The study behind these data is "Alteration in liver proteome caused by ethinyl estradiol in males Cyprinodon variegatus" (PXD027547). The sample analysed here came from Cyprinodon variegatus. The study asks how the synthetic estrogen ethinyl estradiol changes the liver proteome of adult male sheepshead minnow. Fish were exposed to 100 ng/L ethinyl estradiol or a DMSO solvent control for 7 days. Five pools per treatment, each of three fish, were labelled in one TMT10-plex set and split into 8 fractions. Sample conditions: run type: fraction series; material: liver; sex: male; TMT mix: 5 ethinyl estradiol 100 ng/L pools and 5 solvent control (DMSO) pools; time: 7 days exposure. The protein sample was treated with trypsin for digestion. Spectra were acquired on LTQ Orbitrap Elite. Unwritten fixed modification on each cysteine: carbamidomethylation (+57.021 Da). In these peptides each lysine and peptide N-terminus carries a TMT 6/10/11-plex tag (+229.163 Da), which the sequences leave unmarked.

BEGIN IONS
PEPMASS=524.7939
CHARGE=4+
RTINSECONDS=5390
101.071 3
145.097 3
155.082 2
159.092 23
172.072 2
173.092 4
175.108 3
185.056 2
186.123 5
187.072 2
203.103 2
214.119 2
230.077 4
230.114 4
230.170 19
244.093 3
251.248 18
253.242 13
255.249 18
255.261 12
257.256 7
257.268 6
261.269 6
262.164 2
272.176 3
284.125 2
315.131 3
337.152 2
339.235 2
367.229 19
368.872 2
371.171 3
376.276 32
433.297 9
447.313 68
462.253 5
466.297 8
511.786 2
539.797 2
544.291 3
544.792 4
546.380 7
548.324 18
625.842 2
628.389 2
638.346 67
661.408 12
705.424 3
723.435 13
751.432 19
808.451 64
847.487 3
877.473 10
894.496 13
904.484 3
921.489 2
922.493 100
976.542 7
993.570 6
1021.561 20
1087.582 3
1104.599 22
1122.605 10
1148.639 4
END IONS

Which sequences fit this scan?
- HVGDLGNVTAGADNVAK: confident, 99%

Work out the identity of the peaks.
376.276,y1
447.313,y2
546.380,y3
367.229,b1
466.297,b2
262.164,b3^2
638.346,b4
751.432,b5
808.451,b6
922.493,b7
1021.561,b8
1122.605,b9
625.842,b11^2
904.484,b7-H2O
1104.599,b9-H2O
339.235,a1
723.435,a5
894.496,a7
993.570,a8
145.097,internal TA-CO
155.082,internal TA-H2O
172.072,internal GN
173.092,internal TA
186.123,internal NV-CO
187.072,internal AD
214.119,internal NV
230.077,internal DN
230.114,internal TAG
244.093,internal GAD
315.131,internal AGAD
230.170,tag ion

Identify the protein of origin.
Superoxide dismutase [Cu-Zn] (A0A3Q2EED7), residues 81 to 97.

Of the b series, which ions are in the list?
b1, b2, b3, b4, b5, b6, b7, b8, b9 and b11.